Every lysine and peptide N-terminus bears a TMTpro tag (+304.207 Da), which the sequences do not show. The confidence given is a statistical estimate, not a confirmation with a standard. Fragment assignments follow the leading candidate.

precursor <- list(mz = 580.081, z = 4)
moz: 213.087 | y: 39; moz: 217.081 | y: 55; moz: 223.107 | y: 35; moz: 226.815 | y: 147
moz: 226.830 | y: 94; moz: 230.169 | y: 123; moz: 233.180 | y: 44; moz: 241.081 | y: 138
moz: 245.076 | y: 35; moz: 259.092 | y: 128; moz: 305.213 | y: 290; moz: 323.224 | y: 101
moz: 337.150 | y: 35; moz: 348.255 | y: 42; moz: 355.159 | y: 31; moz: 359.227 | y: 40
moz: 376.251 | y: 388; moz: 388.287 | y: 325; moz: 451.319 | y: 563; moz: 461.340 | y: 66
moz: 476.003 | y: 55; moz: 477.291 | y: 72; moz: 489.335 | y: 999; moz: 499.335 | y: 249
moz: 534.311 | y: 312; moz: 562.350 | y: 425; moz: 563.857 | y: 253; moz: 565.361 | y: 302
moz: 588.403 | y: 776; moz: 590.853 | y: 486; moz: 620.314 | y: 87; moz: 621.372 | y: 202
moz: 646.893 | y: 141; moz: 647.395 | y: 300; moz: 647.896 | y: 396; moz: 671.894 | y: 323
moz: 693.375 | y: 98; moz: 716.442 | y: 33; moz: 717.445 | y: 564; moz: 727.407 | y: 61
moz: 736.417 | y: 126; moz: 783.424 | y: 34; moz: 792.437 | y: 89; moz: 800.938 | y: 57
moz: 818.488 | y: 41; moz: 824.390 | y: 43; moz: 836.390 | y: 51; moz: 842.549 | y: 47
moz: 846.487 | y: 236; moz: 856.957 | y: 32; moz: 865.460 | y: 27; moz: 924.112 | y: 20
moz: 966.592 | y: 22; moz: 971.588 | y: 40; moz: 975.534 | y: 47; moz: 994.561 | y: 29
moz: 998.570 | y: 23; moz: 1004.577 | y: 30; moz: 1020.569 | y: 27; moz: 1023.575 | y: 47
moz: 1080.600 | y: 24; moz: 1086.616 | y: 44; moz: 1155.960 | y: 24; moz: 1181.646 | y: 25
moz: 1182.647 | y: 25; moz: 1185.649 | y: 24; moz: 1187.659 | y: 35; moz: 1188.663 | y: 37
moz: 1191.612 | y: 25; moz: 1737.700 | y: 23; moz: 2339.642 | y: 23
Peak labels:
451.319  y1 +K
565.361  y2 +N
499.335  y3(2+) +K
563.857  y4(2+) +E
621.372  y5(2+) +D
671.894  y6(2+) +T
736.417  y7(2+) +E
800.938  y8(2+) +E
865.460  y9(2+) +E
376.251  b1 +A
489.335  b2 +L
588.403  b3 +V
717.445  b4 +E
846.487  b5 +E
975.534  b6 +E
1191.612  b8 +TD
727.407  y7-H2O(2+)
348.255  a1
461.340  a2
818.488  a5
217.081  int TD
241.081  int EE-H2O
245.076  int DE
259.092  int EE
562.350  int EK
305.213  cleaved tag
Possible peptides: {"ALVEEETDEKNK": "99%"}
Mods: only the fixed ones | Intensity explained: 63% | Bond coverage: 11 of 11 | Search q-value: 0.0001 | Organism: Bdellovibrio bacteriovorus | Stretches of unproven order: none
Likely also present: TSEAVLTDYPNAR/3 at m/z 580.97, with y5 620.314, b4 693.375, b5 792.437, y7 836.390

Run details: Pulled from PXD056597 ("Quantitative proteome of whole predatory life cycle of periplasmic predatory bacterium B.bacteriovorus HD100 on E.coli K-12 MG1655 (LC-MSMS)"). The sample was obtained from Bdellovibrio bacteriovorus HD100. The sample: strain: HD100 and K-12 MG1655; material: cell pellet; genotype: wild type; medium: Ca/HEPES buffer. Digested with trypsin. The mass spectrometer used for acquisition was Orbitrap Fusion Lumos.